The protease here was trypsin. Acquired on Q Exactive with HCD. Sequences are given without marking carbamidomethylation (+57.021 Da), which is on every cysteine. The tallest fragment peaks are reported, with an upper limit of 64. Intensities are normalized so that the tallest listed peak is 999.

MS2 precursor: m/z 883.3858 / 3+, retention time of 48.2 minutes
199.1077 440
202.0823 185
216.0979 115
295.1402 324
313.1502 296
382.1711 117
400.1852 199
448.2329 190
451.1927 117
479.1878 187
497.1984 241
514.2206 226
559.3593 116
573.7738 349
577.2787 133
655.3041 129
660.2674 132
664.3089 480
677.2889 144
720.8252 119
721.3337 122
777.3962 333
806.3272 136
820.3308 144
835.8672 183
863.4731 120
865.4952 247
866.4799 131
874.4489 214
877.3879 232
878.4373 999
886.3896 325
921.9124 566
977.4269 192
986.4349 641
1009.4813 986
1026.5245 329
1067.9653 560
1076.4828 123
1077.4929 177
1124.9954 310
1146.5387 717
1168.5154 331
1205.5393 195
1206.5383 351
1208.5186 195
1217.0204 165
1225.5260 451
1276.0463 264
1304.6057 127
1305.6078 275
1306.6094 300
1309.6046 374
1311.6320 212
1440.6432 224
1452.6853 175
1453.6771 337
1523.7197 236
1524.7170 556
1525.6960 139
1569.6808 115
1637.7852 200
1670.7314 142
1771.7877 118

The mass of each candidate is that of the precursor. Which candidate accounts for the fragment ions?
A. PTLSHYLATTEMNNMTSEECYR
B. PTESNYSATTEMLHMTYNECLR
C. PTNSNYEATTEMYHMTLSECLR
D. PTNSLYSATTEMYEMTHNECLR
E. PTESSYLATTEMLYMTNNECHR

C

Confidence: very high
Assigned peaks: 199.1077 [b(2)], 202.0823 [int NS], 216.0979 [int TN], 295.1402 [b(3)-H2O], 313.1502 [b(3)], 382.1711 [b(4)-H2O], 400.1852 [b(4)], 448.2329 [y(3)], 479.1878 [int NSNY], 497.1984 [b(5)-NH3], 514.2206 [b(5)], 573.7738 [y(9)^2], 577.2787 [y(4)], 655.3041 [y(10)^2], 660.2674 [b(6)-NH3], 664.3089 [y(5)], 677.2889 [b(6)], 720.8252 [y(11)^2], 777.3962 [y(6)], 806.3272 [b(7)], 820.3308 [b(14)^2], 835.8672 [y(13)^2], 877.3879 [parent-H2O^3], 878.4373 [y(7)], 886.3896 [y(14)^2], 921.9124 [y(15)^2], 977.4269 [y(16)-H2O^2], 986.4349 [y(16)^2], 1009.4813 [y(8)], 1067.9653 [y(17)^2], 1124.9954 [y(18)^2], 1146.5387 [y(9)], 1168.5154 [y(19)^2], 1208.5186 [b(11)], 1217.0204 [y(20)-NH3^2], 1225.5260 [y(20)^2], 1276.0463 [y(21)^2], 1309.6046 [y(10)], 1440.6432 [y(11)], 1569.6808 [y(12)], 1670.7314 [y(13)], 1771.7877 [y(14)]